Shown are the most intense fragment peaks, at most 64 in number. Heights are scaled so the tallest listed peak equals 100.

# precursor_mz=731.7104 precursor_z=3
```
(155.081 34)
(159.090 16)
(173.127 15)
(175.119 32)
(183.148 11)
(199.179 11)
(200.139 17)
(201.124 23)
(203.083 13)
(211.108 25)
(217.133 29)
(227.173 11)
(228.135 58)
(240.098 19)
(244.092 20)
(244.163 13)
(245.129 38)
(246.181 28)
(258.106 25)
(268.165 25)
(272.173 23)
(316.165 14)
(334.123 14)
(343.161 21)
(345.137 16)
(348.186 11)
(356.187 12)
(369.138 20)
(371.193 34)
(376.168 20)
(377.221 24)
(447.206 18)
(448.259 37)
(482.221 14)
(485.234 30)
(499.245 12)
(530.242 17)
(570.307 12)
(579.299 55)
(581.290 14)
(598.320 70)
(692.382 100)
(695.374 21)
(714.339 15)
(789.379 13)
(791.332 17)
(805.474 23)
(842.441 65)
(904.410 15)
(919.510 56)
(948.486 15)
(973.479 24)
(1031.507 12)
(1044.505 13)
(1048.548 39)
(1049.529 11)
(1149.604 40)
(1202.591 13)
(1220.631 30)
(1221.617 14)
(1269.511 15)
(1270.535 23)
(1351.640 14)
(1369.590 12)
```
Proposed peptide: VQQELPFMATENIIMAMVK (confidence 99%)
Modifications: none; Elemental formula: C97H161N23O28S3; Mass error: +2.3 ppm; Matched intensity: 68%; Bond coverage: 16 of 18; Protein match: Adenylosuccinate lyase (ADSL, A3KN12); Location: 379-397; Organism: Bos taurus; Precursor neutral mass: 2192.109 Da; Stretches of unproven order: V1-Q2, V18-K19
Peak identities:
  199.179 int(II-CO)
  200.139 a2+
  203.083 int(MA)
  211.108 b2-NH3+
  217.133 int(PF-CO)
  227.173 int(II)
  228.135 b2+
  240.098 int(QE-H2O)
  244.092 int(EN)
  245.129 int(PF)
  246.181 y2+
  258.106 int(QE)
  334.123 int(MAM)
  345.137 int(TEN)
  356.187 b3+
  371.193 int(QEL)
  376.168 int(PFM)
  377.221 y3+
  447.206 int(PFMA)
  448.259 y4+
  485.234 b4+
  579.299 y5+
  581.290 b5-NH3+
  598.320 b5+
  692.382 y6+
  695.374 b6+
  805.474 y7+
  842.441 b7+
  919.510 y8+
  973.479 b8+
  1044.505 b9+
  1048.548 y9+
  1149.604 y10+
  1220.631 y11+

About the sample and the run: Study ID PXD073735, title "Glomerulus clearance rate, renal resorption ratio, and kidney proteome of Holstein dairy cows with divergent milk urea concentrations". In terms of species, the sample is from Bos taurus. Sample conditions: strain: German Holstein; material: kidney cortex and medulla; medium: total mixed ration, 15% crude protein. Proteolysis was carried out with trypsin. Note that the instrument was Q Exactive HF.